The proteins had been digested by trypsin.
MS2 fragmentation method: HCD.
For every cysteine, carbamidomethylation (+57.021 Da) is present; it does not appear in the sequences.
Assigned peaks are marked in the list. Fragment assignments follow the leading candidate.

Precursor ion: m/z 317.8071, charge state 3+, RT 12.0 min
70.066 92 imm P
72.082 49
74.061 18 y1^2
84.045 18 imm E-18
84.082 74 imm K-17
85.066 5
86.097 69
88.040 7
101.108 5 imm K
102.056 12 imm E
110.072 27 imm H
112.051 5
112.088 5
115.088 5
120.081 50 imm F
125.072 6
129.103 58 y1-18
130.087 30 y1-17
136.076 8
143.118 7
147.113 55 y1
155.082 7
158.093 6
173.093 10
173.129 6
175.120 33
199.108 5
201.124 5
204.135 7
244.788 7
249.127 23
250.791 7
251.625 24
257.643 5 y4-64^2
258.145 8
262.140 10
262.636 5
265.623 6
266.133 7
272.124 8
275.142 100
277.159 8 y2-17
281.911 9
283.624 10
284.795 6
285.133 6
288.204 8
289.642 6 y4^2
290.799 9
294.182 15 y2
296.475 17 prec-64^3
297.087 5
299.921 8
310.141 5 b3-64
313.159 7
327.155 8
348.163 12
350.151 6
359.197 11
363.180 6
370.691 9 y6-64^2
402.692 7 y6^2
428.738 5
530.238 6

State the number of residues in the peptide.
Length: 7 residues.

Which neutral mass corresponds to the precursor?
Multiplying (m/z − 1.00728) by 3 gives a neutral mass of 950.399 Da.

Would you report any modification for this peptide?
Yes - oxidation on M1 and oxidation on M4.

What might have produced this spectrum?
M[Oxidation]PEM[Oxidation]HFK (very likely, 95%)

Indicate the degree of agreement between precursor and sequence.
By calculation the m/z is 317.8069, which means an error of +0.5 ppm.

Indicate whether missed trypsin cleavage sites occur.
None.

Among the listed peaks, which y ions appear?
y1, y2, y4 and y6.

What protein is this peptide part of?
Neuroblast differentiation-associated protein AHNAK (AHNAK, Q09666), residues 1185 to 1191.